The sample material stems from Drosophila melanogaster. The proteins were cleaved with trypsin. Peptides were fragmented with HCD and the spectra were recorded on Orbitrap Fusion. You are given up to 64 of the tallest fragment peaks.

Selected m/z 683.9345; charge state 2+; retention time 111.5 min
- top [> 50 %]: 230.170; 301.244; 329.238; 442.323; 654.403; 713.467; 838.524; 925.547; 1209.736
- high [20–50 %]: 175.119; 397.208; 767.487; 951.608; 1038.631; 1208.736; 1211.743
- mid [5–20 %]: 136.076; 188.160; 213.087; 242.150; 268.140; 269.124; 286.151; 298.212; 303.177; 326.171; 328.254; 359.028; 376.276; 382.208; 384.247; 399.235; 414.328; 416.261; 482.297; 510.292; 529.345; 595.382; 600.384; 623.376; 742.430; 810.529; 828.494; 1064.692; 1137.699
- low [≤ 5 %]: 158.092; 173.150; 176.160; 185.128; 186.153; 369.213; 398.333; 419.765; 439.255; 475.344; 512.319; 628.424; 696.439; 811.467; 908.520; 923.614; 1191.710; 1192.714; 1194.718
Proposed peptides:
- (+229.16)-VLPDLAILQR (secure)
Modifications: a TMT 6/10/11-plex tag on the N-terminus
Elemental formula: C60[13C]4H112N15[15N]O16
Calculated monoisotopic mass: 1365.8547 Da
Error: -0.2 ppm
Backbone bonds with an ion: 9 of 9
Precursor neutral mass: 1365.854 Da
Order not fixed by the main ion series: none
Ions assigned: y1 (175.119), y2 (303.177), y3 (416.261), y4 (529.345), y5 (600.384), y6 (713.467), y7 (828.494), y8 (925.547), y9 (1038.631), b1 (329.238), b2 (442.323), b4 (654.403), b5 (767.487), b6 (838.524), b7 (951.608), b8 (1064.692), y1-NH3 (158.092), y2-NH3 (286.151), y3-NH3 (399.235), y4-NH3 (512.319), y6-NH3 (696.439), y7-NH3 (811.467), y8-NH3 (908.520), a1 (301.244), a2 (414.328), a6 (810.529), a7 (923.614), internal LA (185.128), internal PD (213.087), internal LQ (242.150), internal LAI (298.212), internal LPD (326.171), internal PDLA (397.208), internal LPDL (439.255), internal PDLAI (510.292), internal PDLAIL (623.376), whole tag (230.170)